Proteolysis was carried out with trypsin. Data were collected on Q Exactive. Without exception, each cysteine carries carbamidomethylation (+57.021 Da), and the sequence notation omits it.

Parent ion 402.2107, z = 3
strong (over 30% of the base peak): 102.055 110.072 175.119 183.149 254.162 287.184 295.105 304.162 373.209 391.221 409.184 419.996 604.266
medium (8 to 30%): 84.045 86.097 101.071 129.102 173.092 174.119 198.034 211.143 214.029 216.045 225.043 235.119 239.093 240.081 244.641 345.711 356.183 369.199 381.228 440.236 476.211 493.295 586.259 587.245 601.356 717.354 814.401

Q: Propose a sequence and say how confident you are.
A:
1. RPHPLQGDER: very strong, 99%

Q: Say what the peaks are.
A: {"84.05": "Imm-E-H2O", "86.10": "Imm-L/I", "101.07": "Imm-Q", "102.06": "Imm-E", "110.07": "Imm-H", "175.12": "y_1", "183.15": "PL-CO internal", "211.14": "PL internal", "235.12": "PH internal", "244.64": "b_4++", "254.16": "b_2", "304.16": "y_2", "373.21": "b_3-H2O", "391.22": "b_3", "476.21": "y_4", "586.26": "y_5-H2O", "587.25": "y_5-NH3", "601.36": "b_5", "604.27": "y_5", "717.35": "y_6", "814.40": "y_7"}

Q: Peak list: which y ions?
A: y1, y2, y4, y5, y6 and y7.

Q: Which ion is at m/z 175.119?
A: m/z 175.119 corresponds to y_1, i.e. the last residue (R), charge 1+.